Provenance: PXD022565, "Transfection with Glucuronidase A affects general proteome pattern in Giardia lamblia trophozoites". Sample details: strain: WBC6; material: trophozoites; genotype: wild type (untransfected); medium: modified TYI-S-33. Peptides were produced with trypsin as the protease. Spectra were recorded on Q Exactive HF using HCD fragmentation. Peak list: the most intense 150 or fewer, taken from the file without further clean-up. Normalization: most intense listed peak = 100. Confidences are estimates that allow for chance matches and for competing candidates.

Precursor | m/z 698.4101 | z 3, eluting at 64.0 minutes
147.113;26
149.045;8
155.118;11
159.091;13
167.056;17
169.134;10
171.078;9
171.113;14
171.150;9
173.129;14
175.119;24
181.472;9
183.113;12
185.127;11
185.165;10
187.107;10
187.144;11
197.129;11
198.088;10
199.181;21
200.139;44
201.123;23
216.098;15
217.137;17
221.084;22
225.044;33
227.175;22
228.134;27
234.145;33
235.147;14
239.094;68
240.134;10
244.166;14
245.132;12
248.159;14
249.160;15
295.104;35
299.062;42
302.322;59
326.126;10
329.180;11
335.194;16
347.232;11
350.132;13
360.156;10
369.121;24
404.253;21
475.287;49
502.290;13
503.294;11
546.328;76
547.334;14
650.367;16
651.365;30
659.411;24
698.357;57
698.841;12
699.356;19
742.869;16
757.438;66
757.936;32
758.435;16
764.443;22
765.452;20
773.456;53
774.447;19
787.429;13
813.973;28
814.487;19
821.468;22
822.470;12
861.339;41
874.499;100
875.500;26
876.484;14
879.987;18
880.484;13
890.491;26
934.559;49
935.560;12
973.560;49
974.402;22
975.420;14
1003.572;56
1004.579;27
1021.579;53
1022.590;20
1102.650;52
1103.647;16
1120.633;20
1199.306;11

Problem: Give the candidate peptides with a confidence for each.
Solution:
1. LLGMHVIGLSVVTNLAAGLSK (99%)

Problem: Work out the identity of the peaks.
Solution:
874.499,y9
546.328,y6
1003.572,b10-H2O
1021.579,b10
773.456,y8
1102.650,b11-H2O
973.560,y10
475.287,y5
934.559,b9
200.139,NL-CO internal
234.145,y2
651.365,b6
228.134,NL internal
1004.579,b10-H2O 13C
147.113,y1
875.500,y9 13C
659.411,y7
201.123,LS internal
821.468,b8
764.443,b7
227.175,b2
199.181,a2
404.253,y4
765.452,b7 13C
1120.633,b11
1022.590,b10 13C
774.447,b15(2+)
1103.647,b11-H2O 13C
216.098,TN internal
173.129,LS-CO internal
547.334,y6 13C
171.113,LG internal
502.290,b10-H2O(2+)
183.113,LS-H2O internal
935.560,b9 13C
822.470,b8 13C
347.232,y3
329.180,TNL internal
185.127,LA internal
187.107,SV internal
326.126,GMH internal
198.088,TN-H2O internal

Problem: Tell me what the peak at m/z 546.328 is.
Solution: m/z 546.328 is identified as y6, representing the last 6 residues (AAGLSK), charge 1+.